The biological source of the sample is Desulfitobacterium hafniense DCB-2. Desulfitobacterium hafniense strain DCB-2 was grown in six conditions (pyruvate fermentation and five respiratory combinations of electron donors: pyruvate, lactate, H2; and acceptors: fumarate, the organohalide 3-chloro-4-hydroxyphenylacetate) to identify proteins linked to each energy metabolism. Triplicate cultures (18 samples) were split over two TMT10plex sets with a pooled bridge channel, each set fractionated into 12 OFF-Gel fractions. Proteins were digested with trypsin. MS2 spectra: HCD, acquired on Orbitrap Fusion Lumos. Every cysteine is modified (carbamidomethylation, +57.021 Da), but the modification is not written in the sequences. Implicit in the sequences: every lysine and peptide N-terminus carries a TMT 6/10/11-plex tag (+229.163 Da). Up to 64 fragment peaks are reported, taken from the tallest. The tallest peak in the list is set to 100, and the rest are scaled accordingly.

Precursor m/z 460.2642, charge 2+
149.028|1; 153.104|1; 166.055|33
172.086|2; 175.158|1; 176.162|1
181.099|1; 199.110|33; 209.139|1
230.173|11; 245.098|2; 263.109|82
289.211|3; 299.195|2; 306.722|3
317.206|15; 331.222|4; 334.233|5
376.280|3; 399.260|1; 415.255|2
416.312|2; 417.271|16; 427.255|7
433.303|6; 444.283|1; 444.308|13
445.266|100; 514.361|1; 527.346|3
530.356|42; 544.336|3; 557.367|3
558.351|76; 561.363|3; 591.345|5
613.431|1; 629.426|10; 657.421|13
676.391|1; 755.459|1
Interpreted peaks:
- 263.109: y2
- 445.266: b3
- 544.336: b4
- 657.421: b5
- 427.255: b3-18
- 417.271: a3
Matches:
#1 GSAVIM(+15.99)P (70%)
#2 GSAVIMP(+15.99) (10%)